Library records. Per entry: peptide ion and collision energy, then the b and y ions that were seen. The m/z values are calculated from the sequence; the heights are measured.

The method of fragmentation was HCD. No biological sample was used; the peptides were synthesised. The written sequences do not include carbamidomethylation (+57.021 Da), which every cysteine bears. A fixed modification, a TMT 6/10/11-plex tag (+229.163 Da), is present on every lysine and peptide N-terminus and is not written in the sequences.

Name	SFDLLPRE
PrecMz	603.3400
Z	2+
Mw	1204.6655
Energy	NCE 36
Ion m/z	Relative	annotation
317.202	9	b1
401.214	16	y3
464.271	5	b2
514.298	5	y4
529.813	13	b7++
579.298	100	b3
627.382	70	y5
692.382	55	b4
742.409	5	y6
805.466	35	b5
889.478	7	y7

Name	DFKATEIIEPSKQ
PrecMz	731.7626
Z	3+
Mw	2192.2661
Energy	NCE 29
Ion m/z	Relative	annotation
147.076	2	y1
344.713	20	y4++
345.197	7	b1
409.234	1	y5++
425.265	3	b3++
460.784	5	b4++
492.266	1	b2
504.334	3	y2
511.308	7	b5++
575.829	45	b6++
591.366	4	y3
632.371	56	b7++
688.419	74	y4
688.913	55	b8++
753.434	100	b9++
801.961	2	b10++
817.462	21	y5
851.511	1	y11++
925.045	5	y12++
930.546	12	y6
1043.630	5	y7
1150.651	2	b6
1172.672	2	y8
1263.735	3	b7
1376.819	2	b8
1505.862	3	b9

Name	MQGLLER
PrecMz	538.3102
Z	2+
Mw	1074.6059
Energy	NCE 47
Ion m/z	Relative	annotation
175.119	100	y1
304.162	8	y2
361.211	29	b1
417.246	5	y3
489.269	22	b2
530.330	2	y4
546.291	73	b3
587.351	8	y5
659.375	32	b4
715.410	5	y6
772.459	5	b5

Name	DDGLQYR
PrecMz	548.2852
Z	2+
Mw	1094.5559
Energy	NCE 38
Ion m/z	Relative	annotation
175.119	100	y1
338.182	12	y2
345.197	31	b1
460.224	75	b2
466.241	7	y3
517.246	57	b3
579.325	4	y4
630.330	73	b4
636.346	98	y5
751.373	41	y6
758.388	76	b5
921.452	15	b6

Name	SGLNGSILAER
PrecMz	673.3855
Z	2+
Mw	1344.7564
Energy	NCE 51
Ion m/z	Relative	annotation
175.119	100	y1
304.162	6	y2
317.202	28	b1
374.224	48	b2
375.199	4	y3
487.308	42	b3
488.283	7	y4
601.351	32	b4
658.372	44	b5
688.399	2	y6
745.404	39	b6
858.488	4	b7
859.463	3	y8

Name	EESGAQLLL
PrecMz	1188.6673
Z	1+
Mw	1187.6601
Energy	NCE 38
Ion m/z	Relative	annotation
359.213	35	b1
488.255	35	b2
575.287	24	b3
632.309	43	b4
703.346	56	b5
831.405	100	b6
944.489	29	b7
1057.573	8	b8

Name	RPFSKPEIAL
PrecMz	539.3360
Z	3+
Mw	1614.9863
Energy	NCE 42
Ion m/z	Relative	annotation
132.102	49	y1
193.639	11	b1++
203.139	32	y2
359.216	8	b4++
386.271	30	b1
537.845	22	b5++
542.318	5	y5
586.371	5	b6++
615.868	14	y9++
630.393	16	b3
650.893	100	b7++
707.435	19	b8++
717.424	11	b4
742.953	8	b9++
899.576	5	y6
1230.729	5	y9
1300.778	3	b7

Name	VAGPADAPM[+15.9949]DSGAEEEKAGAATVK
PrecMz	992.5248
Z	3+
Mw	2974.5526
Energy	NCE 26
Ion m/z	Relative	annotation
329.239	40	b1
376.276	20	y1
400.276	40	b2
457.297	20	b3
740.414	100	b6
811.451	20	b7
903.504	40	y14++
1118.580	20	y18++

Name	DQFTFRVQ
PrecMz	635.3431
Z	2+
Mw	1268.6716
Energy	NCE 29
Ion m/z	Relative	annotation
147.076	40	y1
246.145	11	y2
345.197	100	b1
402.246	6	y3
473.256	14	b2
512.774	77	b6++
549.314	5	y4
562.309	39	b7++
620.324	15	b3
650.362	9	y5
721.372	25	b4
797.430	10	y6
868.440	8	b5
925.489	33	y7

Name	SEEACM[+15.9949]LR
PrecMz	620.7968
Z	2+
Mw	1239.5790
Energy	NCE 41
Ion m/z	Relative	annotation
175.119	98	y1
288.203	27	y2
317.202	20	b1
446.245	39	b2
575.287	100	b3
646.325	100	b4
666.306	2	y5
806.355	89	b5
953.391	7	b6

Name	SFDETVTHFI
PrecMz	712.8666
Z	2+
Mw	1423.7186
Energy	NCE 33
Ion m/z	Relative	annotation
279.170	15	y2
317.202	3	b1
416.229	32	y3
464.271	2	b2
517.277	12	y4
573.785	73	b8++
579.298	18	b3
647.319	43	b9++
708.340	17	b4
809.388	39	b5
846.436	2	y7
908.456	51	b6
1009.504	100	b7
1146.563	6	b8